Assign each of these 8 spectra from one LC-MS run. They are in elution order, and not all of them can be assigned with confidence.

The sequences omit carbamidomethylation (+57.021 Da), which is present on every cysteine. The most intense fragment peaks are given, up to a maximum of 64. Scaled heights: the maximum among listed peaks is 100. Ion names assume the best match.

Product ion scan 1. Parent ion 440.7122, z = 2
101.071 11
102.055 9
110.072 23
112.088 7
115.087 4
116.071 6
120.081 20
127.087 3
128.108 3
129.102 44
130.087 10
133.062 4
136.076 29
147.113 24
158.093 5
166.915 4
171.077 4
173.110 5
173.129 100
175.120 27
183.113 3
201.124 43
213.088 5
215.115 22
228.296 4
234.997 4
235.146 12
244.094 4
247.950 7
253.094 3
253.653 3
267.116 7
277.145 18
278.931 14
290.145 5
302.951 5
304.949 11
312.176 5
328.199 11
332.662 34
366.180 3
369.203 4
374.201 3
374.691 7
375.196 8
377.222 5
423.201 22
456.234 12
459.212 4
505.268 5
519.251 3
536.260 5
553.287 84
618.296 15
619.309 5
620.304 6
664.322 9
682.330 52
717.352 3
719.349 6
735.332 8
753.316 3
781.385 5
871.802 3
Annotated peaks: -
Top hit: unassigned

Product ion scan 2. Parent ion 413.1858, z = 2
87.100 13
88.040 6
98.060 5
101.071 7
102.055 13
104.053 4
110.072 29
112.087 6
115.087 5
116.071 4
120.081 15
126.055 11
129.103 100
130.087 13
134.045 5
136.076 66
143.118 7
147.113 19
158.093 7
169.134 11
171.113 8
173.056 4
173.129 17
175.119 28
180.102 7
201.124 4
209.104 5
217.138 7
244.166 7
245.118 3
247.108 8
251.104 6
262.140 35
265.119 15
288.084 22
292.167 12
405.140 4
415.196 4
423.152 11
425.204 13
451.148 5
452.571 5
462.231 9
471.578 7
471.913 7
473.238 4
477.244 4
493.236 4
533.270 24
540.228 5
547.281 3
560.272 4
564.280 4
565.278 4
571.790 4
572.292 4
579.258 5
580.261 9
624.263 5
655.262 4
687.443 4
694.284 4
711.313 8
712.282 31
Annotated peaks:
134.045 → y1 +D
262.140 → y2 +K
425.204 → y3 +Y
540.228 → y4 +D
655.262 → y5 +D
712.282 → y6 +G
171.113 → b2 +LG
143.118 → a2
288.084 → int GDD
451.148 → int GDDY
88.040 → imm. D
136.076 → imm. Y
Top hit: LGDDYKD
Est. probability: 75%
Other possibilities: IGDDYKD, 15%

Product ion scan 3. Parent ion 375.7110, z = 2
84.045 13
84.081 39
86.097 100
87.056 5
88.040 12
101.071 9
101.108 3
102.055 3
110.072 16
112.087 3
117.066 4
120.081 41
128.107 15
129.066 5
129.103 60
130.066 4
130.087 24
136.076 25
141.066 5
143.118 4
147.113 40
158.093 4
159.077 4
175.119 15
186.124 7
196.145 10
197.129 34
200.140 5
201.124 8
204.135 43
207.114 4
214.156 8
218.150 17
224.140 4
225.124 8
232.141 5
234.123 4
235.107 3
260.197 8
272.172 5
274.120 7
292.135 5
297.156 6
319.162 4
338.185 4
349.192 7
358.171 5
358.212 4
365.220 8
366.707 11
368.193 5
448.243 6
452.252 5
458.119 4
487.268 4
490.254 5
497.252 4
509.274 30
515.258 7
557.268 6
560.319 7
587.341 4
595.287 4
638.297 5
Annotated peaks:
147.113 → y1 +K
218.150 → y2 +A
365.220 → y3 +F
452.252 → y4 +S
509.274 → y5 +G
129.103 → y1-H2O
130.087 → y1-NH3
200.140 → y2-H2O
201.124 → y2-NH3
224.140 → b2-H2O
225.124 → b2-NH3
368.193 → b4-H2O
515.258 → b5-H2O
101.071 → a1
214.156 → a2
366.707 → p-H2O++
207.114 → int SF-CO
235.107 → int SF
84.045 → imm. Q-NH3
84.081 → imm. K-NH3
86.097 → imm. L/I
101.108 → imm. K
120.081 → imm. F
Top hit: QLGSFAK
Est. probability: 95%
Other possibilities: none close
PTMs: none
Formula: C34H55N9O10
Intensity explained: 58%
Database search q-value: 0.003
Protein's organism: Bombyx mori
Stretches of unproven order: Q1-L2

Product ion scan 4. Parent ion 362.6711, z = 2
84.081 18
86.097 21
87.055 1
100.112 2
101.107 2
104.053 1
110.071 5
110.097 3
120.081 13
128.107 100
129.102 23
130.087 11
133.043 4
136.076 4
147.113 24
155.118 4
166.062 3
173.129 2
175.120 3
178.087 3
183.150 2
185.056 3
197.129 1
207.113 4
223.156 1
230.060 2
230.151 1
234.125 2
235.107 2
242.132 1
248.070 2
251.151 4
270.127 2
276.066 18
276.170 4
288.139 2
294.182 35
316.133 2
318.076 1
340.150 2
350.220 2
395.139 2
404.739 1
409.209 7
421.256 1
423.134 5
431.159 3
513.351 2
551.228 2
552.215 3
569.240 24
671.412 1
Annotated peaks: -
Top hit: not identified

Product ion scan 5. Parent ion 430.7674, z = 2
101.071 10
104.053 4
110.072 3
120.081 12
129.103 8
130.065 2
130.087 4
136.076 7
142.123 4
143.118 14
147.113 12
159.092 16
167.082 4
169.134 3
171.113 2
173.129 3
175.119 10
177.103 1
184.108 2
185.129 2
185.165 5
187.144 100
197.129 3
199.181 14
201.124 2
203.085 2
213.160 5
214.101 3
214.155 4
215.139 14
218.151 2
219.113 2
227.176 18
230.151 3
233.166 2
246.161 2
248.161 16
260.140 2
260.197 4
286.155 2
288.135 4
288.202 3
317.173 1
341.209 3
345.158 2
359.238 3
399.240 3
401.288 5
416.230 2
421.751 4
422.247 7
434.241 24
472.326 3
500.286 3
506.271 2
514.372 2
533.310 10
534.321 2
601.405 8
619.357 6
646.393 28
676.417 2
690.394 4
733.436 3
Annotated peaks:
147.113 → y1 +K
248.161 → y2 +T
434.241 → y3 +W
533.310 → y4 +V
646.393 → y5 +L
215.139 → b2 +TI
129.103 → y1-H2O
130.087 → y1-NH3
230.151 → y2-H2O
416.230 → y3-H2O
197.129 → b2-H2O
187.144 → a2
185.165 → int LV-CO
199.181 → int IL-CO
213.160 → int LV
227.176 → int IL
260.140 → int WT-CO
286.155 → int VW
288.135 → int WT
399.240 → int LVW
500.286 → int LVWT
159.092 → imm. W
Top hit: TILVWTK
Est. probability: 90%
Other possibilities: none close
PTMs: none
Formula: C42H69N9O10
Intensity explained: 64%
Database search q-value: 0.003
Protein's organism: Bombyx mori
Stretches of unproven order: T1-I2

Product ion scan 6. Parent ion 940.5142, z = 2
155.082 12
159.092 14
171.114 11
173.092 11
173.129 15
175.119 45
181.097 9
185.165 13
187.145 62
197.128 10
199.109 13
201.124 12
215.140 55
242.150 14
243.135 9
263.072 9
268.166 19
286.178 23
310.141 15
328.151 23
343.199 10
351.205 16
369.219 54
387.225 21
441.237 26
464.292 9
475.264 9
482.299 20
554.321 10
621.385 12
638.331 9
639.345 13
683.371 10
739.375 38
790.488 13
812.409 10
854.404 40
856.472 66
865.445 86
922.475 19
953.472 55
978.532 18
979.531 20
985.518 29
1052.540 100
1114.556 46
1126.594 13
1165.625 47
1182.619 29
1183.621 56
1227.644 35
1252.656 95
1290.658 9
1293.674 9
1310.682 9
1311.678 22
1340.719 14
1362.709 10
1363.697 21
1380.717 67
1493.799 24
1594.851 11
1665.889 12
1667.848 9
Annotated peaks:
175.119 → y1 +R
475.264 → y4 +QTA
638.331 → y5 +Y
739.375 → y6 +T
854.404 → y7 +D
953.472 → y8 +V
1052.540 → y9 +V
1165.625 → y10 +I
1252.656 → y11 +S
1380.717 → y12 +Q
1493.799 → y13 +L
1594.851 → y14 +T
1665.889 → y15 +A
215.140 → b2 +TI
286.178 → b3 +A
387.225 → b4 +T
1362.709 → y12-H2O
1363.697 → y12-NH3
197.128 → b2-H2O
268.166 → b3-H2O
482.299 → b5-H2O
187.145 → a2
155.082 → int AT-H2O
173.092 → int AT
173.129 → int SI-CO
201.124 → int SI
242.150 → int LQ
343.199 → int TLQ
Top hit: TIATLQSIVVDTYQTAR
Est. probability: 99%
Other possibilities: none close
PTMs: none
Formula: C82H138N22O28
Intensity explained: 53%
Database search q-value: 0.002
Protein's organism: Bombyx mori
Stretches of unproven order: T1-I2, Q14-A16
Probably mixed in: SSM[Oxidation]DMQGFIPEYLSTR [z=2] - y5 639.345, y7 865.445, y8 978.532, y10 1182.619, y11 1310.682

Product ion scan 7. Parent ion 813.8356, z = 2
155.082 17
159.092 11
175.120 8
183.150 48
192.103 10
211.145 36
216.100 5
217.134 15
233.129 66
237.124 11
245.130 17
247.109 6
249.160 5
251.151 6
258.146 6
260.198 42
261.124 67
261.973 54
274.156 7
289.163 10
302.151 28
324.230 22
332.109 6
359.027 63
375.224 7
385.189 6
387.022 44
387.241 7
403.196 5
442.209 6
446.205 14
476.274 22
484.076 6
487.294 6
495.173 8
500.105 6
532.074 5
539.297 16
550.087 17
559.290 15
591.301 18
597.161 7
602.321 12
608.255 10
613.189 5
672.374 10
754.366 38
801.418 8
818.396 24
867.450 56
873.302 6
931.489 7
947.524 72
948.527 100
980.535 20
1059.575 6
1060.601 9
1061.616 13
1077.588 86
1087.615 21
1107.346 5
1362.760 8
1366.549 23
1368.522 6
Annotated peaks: -
Top hit: no reliable match

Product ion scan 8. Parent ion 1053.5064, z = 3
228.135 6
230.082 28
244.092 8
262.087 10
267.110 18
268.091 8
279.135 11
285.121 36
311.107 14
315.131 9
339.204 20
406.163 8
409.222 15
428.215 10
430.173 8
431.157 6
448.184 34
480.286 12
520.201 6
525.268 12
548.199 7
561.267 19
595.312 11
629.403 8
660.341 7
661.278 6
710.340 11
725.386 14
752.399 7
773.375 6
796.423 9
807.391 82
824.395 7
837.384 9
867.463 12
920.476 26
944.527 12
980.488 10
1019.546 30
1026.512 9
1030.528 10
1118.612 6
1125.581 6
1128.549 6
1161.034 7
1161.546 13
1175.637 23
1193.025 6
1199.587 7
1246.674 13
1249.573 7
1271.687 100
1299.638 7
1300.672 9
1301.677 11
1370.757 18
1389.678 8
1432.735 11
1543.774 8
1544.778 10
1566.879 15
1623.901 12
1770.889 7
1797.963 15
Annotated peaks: -
Top hit: no peptide assigned
Several fragments fit a peptide of similar m/z: ALQDPTVAAYMVEPIQGEAGVVIPDDGYLK [z=3] - b4 428.215, b5 525.268, y5 595.312, y6 710.340, b7 725.386, b8 796.423, y7 807.391, b9 867.463, y8 920.476, y9 1019.546, y10 1118.612, y11 1175.637, y12 1246.674, b13 1389.678, y14 1432.735

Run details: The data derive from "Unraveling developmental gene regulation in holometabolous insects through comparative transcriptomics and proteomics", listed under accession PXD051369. The sample comes from Bombyx mori. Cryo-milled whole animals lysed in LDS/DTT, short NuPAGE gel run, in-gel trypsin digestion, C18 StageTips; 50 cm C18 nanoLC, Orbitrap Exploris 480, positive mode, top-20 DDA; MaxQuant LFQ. Recorded for this sample: material: whole animal; time: pupa, day 3 post-pupation; stage: pupa. Proteins were subjected to digestion with trypsin. Fragment spectra were generated by HCD and measured on Orbitrap Exploris 480.